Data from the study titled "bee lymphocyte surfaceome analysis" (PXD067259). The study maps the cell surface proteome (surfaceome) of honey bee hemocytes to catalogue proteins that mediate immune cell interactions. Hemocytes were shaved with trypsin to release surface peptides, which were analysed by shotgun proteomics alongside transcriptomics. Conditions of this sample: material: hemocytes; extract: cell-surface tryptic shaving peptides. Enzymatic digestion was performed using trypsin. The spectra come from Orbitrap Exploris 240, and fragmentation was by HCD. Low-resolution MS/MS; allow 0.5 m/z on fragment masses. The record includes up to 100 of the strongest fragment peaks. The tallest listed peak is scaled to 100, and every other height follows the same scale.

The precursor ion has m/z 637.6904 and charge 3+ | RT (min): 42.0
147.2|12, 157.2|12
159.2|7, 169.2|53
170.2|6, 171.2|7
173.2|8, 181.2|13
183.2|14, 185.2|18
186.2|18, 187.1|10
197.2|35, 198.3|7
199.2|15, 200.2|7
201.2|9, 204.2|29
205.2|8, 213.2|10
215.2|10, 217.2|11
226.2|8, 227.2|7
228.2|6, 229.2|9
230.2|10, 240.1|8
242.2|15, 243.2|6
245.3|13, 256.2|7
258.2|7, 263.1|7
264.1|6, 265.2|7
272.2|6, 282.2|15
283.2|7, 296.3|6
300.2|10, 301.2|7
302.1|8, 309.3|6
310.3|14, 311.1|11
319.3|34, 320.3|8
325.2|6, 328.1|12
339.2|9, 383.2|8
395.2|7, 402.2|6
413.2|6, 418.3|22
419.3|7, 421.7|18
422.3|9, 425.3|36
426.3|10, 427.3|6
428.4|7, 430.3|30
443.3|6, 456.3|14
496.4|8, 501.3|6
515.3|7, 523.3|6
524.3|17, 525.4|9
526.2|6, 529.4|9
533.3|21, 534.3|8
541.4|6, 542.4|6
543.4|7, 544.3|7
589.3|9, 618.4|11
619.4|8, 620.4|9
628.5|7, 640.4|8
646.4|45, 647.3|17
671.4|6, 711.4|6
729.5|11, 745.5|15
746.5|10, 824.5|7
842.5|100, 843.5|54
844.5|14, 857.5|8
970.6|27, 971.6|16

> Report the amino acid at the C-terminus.
It is lysine (K).

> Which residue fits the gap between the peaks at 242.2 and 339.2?
A difference of 97.0 is observed; it matches proline (P), residue mass 97.1.

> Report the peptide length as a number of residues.
Length: 18 residues.

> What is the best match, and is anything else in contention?
IKPTTPFGQVPVLDVDGK
Confidence in the match: 0.99
Could also be: n/a

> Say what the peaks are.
{"y1": 147.2, "y2": 204.2, "b2": 242.2, "y3": 319.3, "b3": 339.2, "y4": 418.3, "y4 M+1": 419.3, "b8++ or y8++": 421.7, "b5-H2O": 523.3, "y5": 533.3, "y5 M+1": 534.3, "b5": 541.4, "y6": 646.4, "y6 M+1": 647.3, "y7": 745.5, "y8 or b8": 842.5, "b9": 970.6, "b9 M+1": 971.6}